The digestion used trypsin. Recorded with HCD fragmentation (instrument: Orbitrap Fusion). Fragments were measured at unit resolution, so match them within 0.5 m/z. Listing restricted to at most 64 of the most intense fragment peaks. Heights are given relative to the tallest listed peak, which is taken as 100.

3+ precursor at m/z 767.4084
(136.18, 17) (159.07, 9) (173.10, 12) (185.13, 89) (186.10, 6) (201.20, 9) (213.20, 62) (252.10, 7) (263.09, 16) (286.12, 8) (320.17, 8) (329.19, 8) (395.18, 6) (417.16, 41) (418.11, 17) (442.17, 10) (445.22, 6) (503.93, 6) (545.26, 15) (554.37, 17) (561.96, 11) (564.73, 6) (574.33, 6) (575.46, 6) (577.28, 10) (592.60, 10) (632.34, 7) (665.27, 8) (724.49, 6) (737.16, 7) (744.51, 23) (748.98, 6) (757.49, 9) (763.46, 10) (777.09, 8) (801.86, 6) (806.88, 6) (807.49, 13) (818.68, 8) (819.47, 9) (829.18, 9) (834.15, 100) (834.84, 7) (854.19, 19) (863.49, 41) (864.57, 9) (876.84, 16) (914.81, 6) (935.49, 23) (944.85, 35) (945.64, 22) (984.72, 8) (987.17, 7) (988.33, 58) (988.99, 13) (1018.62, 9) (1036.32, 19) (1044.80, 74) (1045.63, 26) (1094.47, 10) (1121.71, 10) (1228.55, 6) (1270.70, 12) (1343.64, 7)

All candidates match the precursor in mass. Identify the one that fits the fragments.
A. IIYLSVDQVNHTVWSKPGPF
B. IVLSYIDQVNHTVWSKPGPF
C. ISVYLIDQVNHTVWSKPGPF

B

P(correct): 0.99
Peak identities: 263.09 y2, 320.17 y3, 417.16 y4, 545.26 y5, 632.34 y6, 1018.62 y9, 748.98 y13^2, 806.88 y14^2, 944.85 y16^2, 988.33 y17^2, 1044.80 y18^2, 1094.47 y19^2, 213.20 b2, 834.84 b14^2, 935.49 y16-H2O^2, 395.18 b4-H2O, 185.13 a2, 136.18 Y immonium, 159.07 W immonium